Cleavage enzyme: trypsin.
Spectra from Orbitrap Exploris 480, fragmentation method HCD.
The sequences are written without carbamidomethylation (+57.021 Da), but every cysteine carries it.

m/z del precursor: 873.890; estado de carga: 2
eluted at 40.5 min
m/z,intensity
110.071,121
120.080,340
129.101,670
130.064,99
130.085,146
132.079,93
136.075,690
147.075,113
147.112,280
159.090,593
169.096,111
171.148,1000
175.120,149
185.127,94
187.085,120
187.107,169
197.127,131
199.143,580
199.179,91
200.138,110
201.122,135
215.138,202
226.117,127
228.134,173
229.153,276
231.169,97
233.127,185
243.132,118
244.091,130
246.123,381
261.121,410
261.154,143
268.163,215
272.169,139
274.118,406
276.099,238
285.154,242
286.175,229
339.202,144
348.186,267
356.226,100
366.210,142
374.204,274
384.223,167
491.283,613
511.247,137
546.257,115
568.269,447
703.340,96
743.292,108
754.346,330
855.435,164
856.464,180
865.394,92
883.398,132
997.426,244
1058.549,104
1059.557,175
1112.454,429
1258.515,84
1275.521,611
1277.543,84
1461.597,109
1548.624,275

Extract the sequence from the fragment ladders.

The precursor's neutral mass is 1745.765 Da, given m/z 873.890 and charge 2+.

Start at 19.018 (water plus a proton) and follow the y series from the C-terminus:
y1 147.112: +128.094 = K
y2 261.154: +114.042 = N
y3 348.186: +87.032 = S
y4 511.247: +163.061 = Y
y5 568.269: +57.022 = G
y6 754.346: +186.077 = W
y7 883.398: +129.052 = E
y8 997.426: +114.028 = N
y9 1112.454: +115.028 = D
y10 1275.521: +163.067 = Y
y11 1461.597: +186.076 = W
y12 1548.624: +87.027 = S
Whole peptide (MH+) minus the last y ion: 198.15 = a gap consistent with V + V

b ions, from the N-terminus, starting at a proton (1.007):
b2 199.143: +198.136 = a gap consistent with V + V
b3 286.175: +87.032 = S

These singly charged ions give only part of the sequence: (198.136 Da)SWYDNEWGYSNK.

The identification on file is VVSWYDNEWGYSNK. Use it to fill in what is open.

VV accounts for the 198.136 gap (calc. 198.137).
Whole peptide: calculated 1745.769 Da, measured 1745.765.

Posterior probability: 99%
Identified fragments: 147.112 (y1) | 261.154 (y2) | 348.186 (y3) | 511.247 (y4) | 568.269 (y5) | 754.346 (y6) | 883.398 (y7) | 997.426 (y8) | 1112.454 (y9) | 1275.521 (y10) | 1461.597 (y11) | 1548.624 (y12) | 199.143 (b2) | 286.175 (b3) | 129.101 (y1-H2O) | 130.085 (y1-NH3) | 268.163 (b3-H2O) | 171.148 (a2) | 169.096 (VS-H2O internal) | 187.107 (VS internal) | 244.091 (NE internal) | 246.123 (SW-CO internal) | 274.118 (SW internal) | 136.075 (immonium Y) | 159.090 (immonium W)